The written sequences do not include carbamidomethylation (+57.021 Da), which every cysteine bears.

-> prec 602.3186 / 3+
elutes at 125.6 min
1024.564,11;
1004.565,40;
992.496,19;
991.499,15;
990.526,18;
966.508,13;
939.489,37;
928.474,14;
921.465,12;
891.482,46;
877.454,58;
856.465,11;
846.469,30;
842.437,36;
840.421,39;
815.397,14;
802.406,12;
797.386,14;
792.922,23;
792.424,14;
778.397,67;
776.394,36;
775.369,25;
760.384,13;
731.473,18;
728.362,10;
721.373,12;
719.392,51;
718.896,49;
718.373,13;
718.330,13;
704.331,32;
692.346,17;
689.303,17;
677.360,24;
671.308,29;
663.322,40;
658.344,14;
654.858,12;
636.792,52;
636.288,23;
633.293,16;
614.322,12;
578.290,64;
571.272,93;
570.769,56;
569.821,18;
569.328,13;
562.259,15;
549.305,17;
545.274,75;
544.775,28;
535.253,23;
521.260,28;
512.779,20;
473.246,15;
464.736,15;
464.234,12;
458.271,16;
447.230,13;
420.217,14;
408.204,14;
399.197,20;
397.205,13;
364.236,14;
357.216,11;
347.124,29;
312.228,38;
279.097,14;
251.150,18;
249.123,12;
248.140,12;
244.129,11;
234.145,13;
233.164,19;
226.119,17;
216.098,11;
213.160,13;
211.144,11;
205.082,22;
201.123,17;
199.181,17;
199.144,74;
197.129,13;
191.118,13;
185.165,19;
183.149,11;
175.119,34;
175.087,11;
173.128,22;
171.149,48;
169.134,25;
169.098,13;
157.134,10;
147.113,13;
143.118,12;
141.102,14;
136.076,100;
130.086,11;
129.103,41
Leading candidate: unassigned

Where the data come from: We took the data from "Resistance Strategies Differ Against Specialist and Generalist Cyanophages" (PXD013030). Sample conditions: organism: Synechococcus; treatment: cyanophage infection. Peptides were produced with trypsin as the protease. The mass spectrometer used was Q Exactive, with HCD as the fragmentation method.